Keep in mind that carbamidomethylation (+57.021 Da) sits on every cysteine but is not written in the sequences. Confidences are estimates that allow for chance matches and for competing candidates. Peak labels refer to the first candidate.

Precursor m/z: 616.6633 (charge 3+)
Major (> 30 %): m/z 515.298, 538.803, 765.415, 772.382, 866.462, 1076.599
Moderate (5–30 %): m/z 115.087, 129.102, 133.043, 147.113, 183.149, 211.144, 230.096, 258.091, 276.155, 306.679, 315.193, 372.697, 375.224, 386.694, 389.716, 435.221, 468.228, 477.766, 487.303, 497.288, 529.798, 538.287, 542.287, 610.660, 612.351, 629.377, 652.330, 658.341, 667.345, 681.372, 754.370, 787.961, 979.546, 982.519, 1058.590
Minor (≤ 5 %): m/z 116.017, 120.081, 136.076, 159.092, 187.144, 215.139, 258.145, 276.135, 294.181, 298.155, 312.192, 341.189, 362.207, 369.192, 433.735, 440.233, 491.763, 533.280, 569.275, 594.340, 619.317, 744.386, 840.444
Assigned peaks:
y1 +K: 147.11
y2 +E: 276.16
y3 +V: 375.22
y4 +Y: 538.29
y5 +N: 652.33
y6 +L: 765.42
y7 +T: 866.46
y7(2+): 433.74
y8 +L: 979.55
y9 +P: 1076.60
y9(2+): 538.80
y11(2+) +PC: 667.35
b4: 515.30
b5 +P: 612.35
b5(2+): 306.68
b6 +C: 772.38
b6(2+): 386.69
b7(2+) +P: 435.22
b8 +L: 982.52
b8(2+): 491.76
b9(2+) +T: 542.29
y1-18: 129.10
y2-18: 258.15
y9-18: 1058.59
y9-18(2+): 529.80
y11-18(2+): 658.34
b2-17: 298.16
b4-18: 497.29
b5-18: 594.34
b6-18: 754.37
b9-18(2+): 533.28
a4: 487.30
a6: 744.39
precursor-18(3+): 610.66
IP-28 internal: 183.15
LT-28 internal: 187.14
IP internal: 211.14
LT internal: 215.14
PC-28 internal: 230.10
PC internal: 258.09
PLT-18 internal: 294.18
PLT internal: 312.19
IPCP internal: 468.23
PCPLT internal: 569.28
imm(C(cam)): 133.04
imm(Y): 136.08
imm(W): 159.09
Rank 1: KWSIPCPLTLNYVEK
Probability correct: 0.99
Other candidates: nothing close
Precursor error: +1.6 ppm
Intensity explained: 85%
Bonds covered: 11 of 14
Precursor neutral mass: 1846.968 Da

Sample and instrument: For these spectra the fragmentation method was HCD. The peptides are synthetic standards.